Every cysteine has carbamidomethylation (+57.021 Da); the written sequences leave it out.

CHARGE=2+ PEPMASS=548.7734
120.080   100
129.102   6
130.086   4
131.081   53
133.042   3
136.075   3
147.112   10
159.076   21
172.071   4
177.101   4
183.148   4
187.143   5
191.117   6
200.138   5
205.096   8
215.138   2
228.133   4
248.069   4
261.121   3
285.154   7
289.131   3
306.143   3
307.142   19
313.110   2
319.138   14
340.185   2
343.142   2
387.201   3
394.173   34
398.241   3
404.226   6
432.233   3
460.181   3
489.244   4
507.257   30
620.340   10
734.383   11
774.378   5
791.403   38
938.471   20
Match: SAFGNILSCK (99%)
Modifications: only the fixed ones | Formula: C47H77N13O15S | Calculated monoisotopic mass: 1095.5383 Da | Intensity explained: 92% | Bond coverage: 8 of 9 | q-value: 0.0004 | Precursor neutral mass: 1095.532 Da | Cleavage: one end was not made by the enzyme
Ion assignments: imm(F) (120.080), y(1)-H2O+ (129.102), y(1)-NH3+ (130.086), a(2)+ (131.081), imm(C(cam)) (133.042), y(1)+ (147.112), b(2)+ (159.076), GN internal (172.071), FG-CO internal (177.101), NI-CO internal (200.138), FG internal (205.096), NI internal (228.133), SC internal (248.069), GNI internal (285.154), y(2)-H2O+ (289.131), b(3)+ (306.143), y(2)+ (307.142), FGN internal (319.138), y(7)-H2O++ (387.201), y(3)+ (394.173), GNIL internal (398.241), b(5)-NH3+ (460.181), y(4)-H2O+ (489.244), y(4)+ (507.257), y(5)+ (620.340), y(6)+ (734.383), y(7)-NH3+ (774.378), y(7)+ (791.403), y(8)+ (938.471)

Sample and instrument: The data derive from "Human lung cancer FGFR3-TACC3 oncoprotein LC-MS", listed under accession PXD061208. The origin of the sample is Homo sapiens. The protease here was trypsin. Spectra from Orbitrap Exploris 480, fragmentation method HCD.